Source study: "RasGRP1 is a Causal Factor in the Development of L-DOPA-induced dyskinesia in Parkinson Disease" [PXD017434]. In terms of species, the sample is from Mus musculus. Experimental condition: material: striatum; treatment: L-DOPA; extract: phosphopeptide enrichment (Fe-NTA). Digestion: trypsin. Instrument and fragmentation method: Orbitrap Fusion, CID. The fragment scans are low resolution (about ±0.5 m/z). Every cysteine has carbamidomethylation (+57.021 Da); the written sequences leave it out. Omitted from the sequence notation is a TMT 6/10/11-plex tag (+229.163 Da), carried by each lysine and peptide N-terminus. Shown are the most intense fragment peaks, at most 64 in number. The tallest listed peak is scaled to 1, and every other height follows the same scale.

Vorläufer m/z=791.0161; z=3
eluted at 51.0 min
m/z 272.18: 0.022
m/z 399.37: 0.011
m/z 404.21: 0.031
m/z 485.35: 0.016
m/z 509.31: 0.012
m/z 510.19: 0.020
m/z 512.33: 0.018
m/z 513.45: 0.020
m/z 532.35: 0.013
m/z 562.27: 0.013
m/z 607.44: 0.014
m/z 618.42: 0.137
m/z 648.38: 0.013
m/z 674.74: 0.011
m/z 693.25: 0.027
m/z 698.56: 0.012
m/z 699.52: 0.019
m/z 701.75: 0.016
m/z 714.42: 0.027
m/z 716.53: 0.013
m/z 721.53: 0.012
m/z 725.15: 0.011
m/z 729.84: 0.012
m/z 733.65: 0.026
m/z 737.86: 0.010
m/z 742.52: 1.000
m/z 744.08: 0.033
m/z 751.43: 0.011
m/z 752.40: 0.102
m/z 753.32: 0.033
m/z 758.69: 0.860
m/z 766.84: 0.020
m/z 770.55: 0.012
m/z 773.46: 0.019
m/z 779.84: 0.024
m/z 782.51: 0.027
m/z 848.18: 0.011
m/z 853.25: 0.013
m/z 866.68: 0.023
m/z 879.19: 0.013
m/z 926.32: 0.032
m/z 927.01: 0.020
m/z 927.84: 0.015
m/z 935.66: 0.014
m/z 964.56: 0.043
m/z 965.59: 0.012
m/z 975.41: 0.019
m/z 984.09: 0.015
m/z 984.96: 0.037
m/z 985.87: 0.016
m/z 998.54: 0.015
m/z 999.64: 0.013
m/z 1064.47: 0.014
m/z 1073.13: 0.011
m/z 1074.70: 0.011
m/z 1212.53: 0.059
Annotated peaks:
  404.21 y4
  926.32 y8
  618.42 b14+++
  1212.53 y10-H2O
  714.42 b11-H2O++
  758.69 parent-H3PO4+++
Suggested sequence: RGSGEPAEQS[Phospho]HFMEDGTAR [80%] or RGS[Phospho]GEPAEQSHFMEDGTAR [15%]
Protein's organism: Mus musculus